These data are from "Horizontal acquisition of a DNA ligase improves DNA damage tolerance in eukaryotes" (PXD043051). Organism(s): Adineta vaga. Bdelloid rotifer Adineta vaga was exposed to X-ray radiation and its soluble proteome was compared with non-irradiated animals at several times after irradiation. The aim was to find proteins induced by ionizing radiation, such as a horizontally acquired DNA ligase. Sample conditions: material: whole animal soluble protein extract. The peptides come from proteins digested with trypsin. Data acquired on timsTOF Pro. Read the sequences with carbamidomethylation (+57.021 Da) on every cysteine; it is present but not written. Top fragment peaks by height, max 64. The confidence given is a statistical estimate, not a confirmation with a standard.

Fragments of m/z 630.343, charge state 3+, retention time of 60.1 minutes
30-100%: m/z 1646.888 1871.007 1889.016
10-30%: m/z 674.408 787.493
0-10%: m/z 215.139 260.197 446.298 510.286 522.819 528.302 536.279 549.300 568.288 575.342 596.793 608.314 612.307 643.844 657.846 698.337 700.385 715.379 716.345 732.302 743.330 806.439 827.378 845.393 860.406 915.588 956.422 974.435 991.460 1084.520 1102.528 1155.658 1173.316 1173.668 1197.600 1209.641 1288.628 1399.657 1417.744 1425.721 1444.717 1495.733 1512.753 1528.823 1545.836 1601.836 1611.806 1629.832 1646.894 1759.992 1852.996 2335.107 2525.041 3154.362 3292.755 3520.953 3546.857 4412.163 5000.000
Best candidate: EITKEDEEKIVESVLK (confident)
Formula: C82H141N19O31 | Calculated mass: 1888.0041 Da | Bond coverage: 12 of 15 | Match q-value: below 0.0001
Ion assignments: 260.197 y2 | 446.298 y4 | 575.342 y5 | 674.408 y6 | 787.493 y7 | 915.588 y8 | 522.819 y9^2 | 1173.668 y10 | 1417.744 y12 | 1545.836 y13 | 1646.888 y14 | 1759.992 y15 | 716.345 b6 | 845.393 b7 | 974.435 b8 | 1102.528 b9 | 608.314 b10^2 | 657.846 b11^2 | 1629.832 b14 | 1155.658 y10-H2O | 1528.823 y13-NH3 | 698.337 b6-H2O | 827.378 b7-H2O | 956.422 b8-H2O | 1084.520 b9-H2O | 1197.600 b10-H2O | 1425.721 b12-H2O | 1512.753 b13-H2O | 1611.806 b14-H2O | 215.139 a2 | 1601.836 a14 | 1889.016 precursor